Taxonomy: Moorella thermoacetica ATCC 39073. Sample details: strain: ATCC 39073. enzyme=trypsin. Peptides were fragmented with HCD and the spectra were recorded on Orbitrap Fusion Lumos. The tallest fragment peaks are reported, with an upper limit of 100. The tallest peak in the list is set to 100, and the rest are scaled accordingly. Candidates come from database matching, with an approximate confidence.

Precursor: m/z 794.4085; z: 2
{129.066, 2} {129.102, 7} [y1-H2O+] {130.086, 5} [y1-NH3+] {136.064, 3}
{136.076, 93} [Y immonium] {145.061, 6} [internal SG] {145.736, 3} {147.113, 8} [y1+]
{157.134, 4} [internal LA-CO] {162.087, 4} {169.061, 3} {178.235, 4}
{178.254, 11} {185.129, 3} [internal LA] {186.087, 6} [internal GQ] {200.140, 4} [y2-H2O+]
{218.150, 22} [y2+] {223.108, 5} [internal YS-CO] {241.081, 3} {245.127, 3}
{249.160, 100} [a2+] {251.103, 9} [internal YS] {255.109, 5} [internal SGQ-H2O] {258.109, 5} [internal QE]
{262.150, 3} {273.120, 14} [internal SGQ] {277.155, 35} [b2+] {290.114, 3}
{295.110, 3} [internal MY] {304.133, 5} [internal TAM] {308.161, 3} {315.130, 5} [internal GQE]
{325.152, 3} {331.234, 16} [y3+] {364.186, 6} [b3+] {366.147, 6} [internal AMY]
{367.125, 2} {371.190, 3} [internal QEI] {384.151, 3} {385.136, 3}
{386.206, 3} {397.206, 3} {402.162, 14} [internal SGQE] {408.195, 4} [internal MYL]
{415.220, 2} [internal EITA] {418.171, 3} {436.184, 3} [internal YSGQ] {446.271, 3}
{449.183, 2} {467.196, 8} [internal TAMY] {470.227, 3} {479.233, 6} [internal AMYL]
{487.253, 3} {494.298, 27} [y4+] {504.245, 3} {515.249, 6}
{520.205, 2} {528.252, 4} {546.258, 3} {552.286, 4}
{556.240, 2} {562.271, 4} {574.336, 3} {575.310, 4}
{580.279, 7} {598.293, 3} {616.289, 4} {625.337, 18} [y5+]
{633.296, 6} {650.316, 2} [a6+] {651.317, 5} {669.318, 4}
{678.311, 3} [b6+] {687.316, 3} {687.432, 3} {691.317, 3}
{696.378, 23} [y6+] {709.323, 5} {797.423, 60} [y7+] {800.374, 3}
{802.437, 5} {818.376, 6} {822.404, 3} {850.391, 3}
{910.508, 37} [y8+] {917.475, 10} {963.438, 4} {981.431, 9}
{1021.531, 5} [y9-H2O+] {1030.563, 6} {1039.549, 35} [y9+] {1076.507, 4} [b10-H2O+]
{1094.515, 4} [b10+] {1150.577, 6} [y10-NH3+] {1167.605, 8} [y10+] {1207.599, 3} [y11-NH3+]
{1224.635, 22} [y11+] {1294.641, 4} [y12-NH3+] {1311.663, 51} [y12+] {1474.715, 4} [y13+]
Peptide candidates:
1. LYSGQEITAMYLAK (99%)
Modified residues: none | Formula: C72H114N16O22S | Monoisotopic mass: 1586.8014 Da | Explained intensity: 78% | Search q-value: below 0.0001 | Neutral mass: 1586.802 Da | Order not fixed by the main ion series: none